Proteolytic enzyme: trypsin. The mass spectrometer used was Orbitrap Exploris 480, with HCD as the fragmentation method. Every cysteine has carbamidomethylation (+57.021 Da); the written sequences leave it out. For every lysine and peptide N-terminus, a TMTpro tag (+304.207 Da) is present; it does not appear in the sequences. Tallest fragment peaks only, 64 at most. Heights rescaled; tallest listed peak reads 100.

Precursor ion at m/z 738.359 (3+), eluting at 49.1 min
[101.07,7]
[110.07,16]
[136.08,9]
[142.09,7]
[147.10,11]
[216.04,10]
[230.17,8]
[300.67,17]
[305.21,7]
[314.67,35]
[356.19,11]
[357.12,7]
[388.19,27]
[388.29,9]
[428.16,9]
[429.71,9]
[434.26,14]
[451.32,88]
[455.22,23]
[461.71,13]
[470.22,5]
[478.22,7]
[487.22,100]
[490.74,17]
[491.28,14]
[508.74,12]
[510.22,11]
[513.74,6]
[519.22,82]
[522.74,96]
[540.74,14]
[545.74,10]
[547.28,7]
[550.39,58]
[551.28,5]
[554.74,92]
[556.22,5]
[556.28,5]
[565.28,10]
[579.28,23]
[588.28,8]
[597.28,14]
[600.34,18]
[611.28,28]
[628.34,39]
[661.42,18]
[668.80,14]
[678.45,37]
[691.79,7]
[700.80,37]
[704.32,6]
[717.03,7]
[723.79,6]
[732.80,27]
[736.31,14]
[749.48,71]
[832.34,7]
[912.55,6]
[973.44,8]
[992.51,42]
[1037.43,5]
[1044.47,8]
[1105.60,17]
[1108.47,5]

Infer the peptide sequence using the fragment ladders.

The precursor ion at m/z 738.359 carries charge 3+, so its neutral mass is 2212.055 Da.

y series read C-terminus first; origin at water plus a proton (19.018):
y1 451.32: +432.30 = K(+304.21)
y2 550.39: +99.07 = V
y3 678.45: +128.06 = Q
y4 749.48: +71.03 = A
y5 992.51: +243.03 = Y(+79.97)
y6 1105.60: +113.09 = L/I
Difference between MH+ and the last y ion: 1107.46 = unidentified residues

b ladder, starting at 1.007 for a proton, read from the N-terminus:
b1 434.26: +433.25 = E with the terminal +304.21
b2 491.28: +57.02 = G
b3 628.34: +137.06 = H
b? 1037.43: +409.09 = unidentified residues
b? 1108.47: +71.04 = A

What the steps support is EGH<409.09>ALY(ph)AQVK; they leave the rest open. Mass does not tell L from I, so L stands for either.

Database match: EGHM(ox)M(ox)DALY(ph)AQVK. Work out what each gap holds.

The gap of 409.09 is M(ox)M(ox)D, calculated 409.098.
The peptide's calculated mass is 2212.055 Da.

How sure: almost certain
Ions assigned: imm Q (101.07), imm H (110.07), imm Y (136.08), imm Y(ph) (216.04), cleaved tag (305.21), b3++ (314.67), int LY(ph) (357.12), b4++ (388.19), int ALY(ph) (428.16), b1+ (434.26), y1+ (451.32), b5++ (461.71), b2+ (491.28), b6-H2O++ (510.22), b6++ (519.22), b7-H2O++ (545.74), y2+ (550.39), b7++ (554.74), int LY(ph)AQ (556.22), a3+ (600.34), b8++ (611.28), b3+ (628.34), y3-NH3+ (661.42), y3+ (678.45), prec-CH4SO+++ (717.03), b9-H2O++ (723.79), b9++ (732.80), y4+ (749.48), b11++ (832.34), b6-CH4SO+ (973.44), y5+ (992.51), b6+ (1037.43), b7-CH4SO+ (1044.47), y6+ (1105.60), b7+ (1108.47)